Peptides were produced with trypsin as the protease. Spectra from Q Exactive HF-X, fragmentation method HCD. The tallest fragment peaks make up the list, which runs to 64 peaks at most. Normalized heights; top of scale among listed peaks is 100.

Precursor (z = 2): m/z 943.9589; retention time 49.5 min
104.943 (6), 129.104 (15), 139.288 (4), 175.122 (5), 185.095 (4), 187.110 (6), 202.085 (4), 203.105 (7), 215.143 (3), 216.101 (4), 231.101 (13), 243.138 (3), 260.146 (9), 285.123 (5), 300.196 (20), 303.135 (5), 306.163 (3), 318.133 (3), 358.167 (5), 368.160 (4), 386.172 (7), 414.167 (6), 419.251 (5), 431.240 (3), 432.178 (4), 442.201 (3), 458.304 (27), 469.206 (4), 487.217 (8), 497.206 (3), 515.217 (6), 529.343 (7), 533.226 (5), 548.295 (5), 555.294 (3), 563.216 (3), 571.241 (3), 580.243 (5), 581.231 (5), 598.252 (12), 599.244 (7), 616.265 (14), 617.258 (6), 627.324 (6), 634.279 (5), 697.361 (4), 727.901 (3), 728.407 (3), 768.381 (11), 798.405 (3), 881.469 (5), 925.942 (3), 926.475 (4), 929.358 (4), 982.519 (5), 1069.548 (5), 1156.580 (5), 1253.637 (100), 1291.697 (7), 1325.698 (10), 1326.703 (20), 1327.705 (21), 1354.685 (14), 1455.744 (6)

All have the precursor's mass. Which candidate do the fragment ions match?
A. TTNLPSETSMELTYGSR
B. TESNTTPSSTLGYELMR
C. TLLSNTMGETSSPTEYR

TESNTTPSSTLGYELMR, listed as B.

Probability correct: 0.99
Fragment annotation:
1253.637: y11
1354.685: y12
616.265: b6-H2O
231.101: b2
768.381: y6
203.105: a2
414.167: b4-H2O
1455.744: y13
617.258: b6-NH3
627.324: y11++
515.217: b5-H2O
303.135: int. SNT
533.226: b5
881.469: y7
548.295: y4
1156.580: y10
419.251: y3
634.279: b6
1069.548: y9
285.123: int. SNT-H2O
982.519: y8
175.122: y1
432.178: b4
185.095: int. PS
216.101: int. NT
202.085: int. SN
318.133: b3
243.138: int. EL
215.143: int. TL
306.163: y2